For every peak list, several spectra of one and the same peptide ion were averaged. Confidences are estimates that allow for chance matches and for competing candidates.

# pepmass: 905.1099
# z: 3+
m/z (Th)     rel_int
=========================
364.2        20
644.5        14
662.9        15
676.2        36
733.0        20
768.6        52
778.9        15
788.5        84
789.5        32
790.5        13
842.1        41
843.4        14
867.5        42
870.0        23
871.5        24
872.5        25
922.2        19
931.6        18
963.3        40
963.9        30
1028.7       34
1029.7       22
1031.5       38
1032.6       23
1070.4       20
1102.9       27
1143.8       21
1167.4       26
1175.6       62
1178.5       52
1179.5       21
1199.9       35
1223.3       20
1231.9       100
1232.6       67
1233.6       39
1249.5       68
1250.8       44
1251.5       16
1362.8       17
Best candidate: IHLFM[Oxidation]GGVGNDGHIAFNEPASSLASR
Confidence: strong
Lower-ranked matches: none found
Modified residues: oxidation on M5; Chemical formula: C118H181N35O37S; Calculated monoisotopic mass: 2712.3078 Da; Share of listed intensity explained: 66%; Backbone bonds with an ion: 11 of 25; Protein's organism: Escherichia coli; Order not fixed by the main ion series: F4-M5, G6-V8, G9-D11, G12-H13, N17-E18, P19-R26
Peak identities:
1231.9,y(24)^2
788.5,y(8)
1249.5,y(12)
1175.6,y(23)^2
1178.5,y(11)
768.6,b(15)^2
867.5,y(25)^3
842.1,b(16)^2
963.3,b(18)^2
1031.5,y(10)
676.2,b(13)^2
1028.7,y(21)^2
789.5,y(8) 13C
871.5,b(8)
1032.6,y(10) 13C
1179.5,y(11) 13C
733.0,b(14)^2
1223.3,y(24)-H2O^2
364.2,b(3)
922.2,y(18)^2
1362.8,y(13)
778.9,y(15)^2
843.4,a(8)

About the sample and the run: Organism(s): Escherichia coli. Method used for fragmentation: CID. Fragments were measured at unit resolution, so match them within 0.5 m/z.